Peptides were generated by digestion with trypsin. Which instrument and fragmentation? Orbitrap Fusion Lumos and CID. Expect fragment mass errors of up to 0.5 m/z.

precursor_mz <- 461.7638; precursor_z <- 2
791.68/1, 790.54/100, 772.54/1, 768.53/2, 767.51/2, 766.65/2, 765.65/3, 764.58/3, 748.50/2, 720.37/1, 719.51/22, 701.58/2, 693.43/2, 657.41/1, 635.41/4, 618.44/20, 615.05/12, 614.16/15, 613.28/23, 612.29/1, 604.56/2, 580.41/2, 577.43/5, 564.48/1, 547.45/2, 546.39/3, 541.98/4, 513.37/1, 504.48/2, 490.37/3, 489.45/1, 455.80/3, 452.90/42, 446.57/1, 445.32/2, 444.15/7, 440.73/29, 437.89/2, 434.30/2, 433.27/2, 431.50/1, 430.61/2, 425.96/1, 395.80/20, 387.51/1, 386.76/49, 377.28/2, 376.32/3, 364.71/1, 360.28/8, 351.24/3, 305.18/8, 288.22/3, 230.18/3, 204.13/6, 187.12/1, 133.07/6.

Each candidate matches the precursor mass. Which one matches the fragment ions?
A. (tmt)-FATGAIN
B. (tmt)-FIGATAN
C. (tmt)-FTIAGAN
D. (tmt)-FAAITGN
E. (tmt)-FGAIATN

Candidate B.

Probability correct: 0.99
Peak labels:
  133.07 y1
  204.13 y2
  288.22 y3-NH3
  305.18 y3
  376.32 y4
  377.28 b1
  452.90 prec-H2O++
  490.37 b2
  546.39 y6
  618.44 b4
  719.51 b5
  720.37 b5 isotope
  790.54 b6
  791.68 b6 isotope